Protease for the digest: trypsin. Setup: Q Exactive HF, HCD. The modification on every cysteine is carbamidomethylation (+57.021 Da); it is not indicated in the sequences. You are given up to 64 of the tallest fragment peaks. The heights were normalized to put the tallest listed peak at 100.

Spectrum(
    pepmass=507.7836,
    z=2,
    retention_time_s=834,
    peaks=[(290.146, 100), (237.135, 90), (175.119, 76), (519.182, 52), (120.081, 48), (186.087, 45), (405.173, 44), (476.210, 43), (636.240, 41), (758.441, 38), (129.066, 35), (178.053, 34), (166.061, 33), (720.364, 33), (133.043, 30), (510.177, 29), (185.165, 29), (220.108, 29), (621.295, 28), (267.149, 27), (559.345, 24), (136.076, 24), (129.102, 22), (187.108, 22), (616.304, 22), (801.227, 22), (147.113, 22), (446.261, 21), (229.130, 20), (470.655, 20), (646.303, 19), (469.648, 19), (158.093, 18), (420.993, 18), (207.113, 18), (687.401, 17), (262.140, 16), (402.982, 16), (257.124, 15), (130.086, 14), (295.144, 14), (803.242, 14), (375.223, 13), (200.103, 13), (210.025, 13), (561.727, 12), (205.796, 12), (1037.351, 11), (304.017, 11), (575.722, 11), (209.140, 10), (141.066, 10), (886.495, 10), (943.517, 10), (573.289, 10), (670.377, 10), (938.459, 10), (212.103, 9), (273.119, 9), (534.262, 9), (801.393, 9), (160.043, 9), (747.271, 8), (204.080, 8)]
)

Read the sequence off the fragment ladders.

A precursor at m/z 507.7836 with charge 2+ means a neutral mass of 1013.553 Da.

y series, C-terminal residue first, counted from water plus a proton (19.018):
y1 147.113: +128.095 = K
y2 262.140: +115.027 = D
y3 375.223: +113.083 = L/I
y4 446.261: +71.038 = A
y5 559.345: +113.084 = L/I
y6 687.401: +128.056 = Q
y7 758.441: +71.040 = A
y(n) 886.495: +128.054 = a gap (could be Q, or A + G, in either order)
y(n) 943.517: +57.022 = G
Delta (MH+ - last y): 71.04 = A

b series, N-terminal end first, starting from the mass of a proton (1.007):
b(n) 129.066: +128.059 = a gap (could be Q, or A + G, in either order)
b(n) 186.087: +57.021 = G
b(n) 257.124: +71.037 = A

Answer: the peptide is AGGAAQLALDK, with calculated mass 1013.551 Da. Telling L from I takes more than these masses.

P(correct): 99%
Peak labels:
147.113,y1
262.140,y2
375.223,y3
446.261,y4
559.345,y5
687.401,y6
758.441,y7
886.495,y9
943.517,y10
129.066,b2
186.087,b3
257.124,b4
129.102,y1-H2O
130.086,y1-NH3
670.377,y6-NH3
158.093,a3
229.130,a4
200.103,GAA internal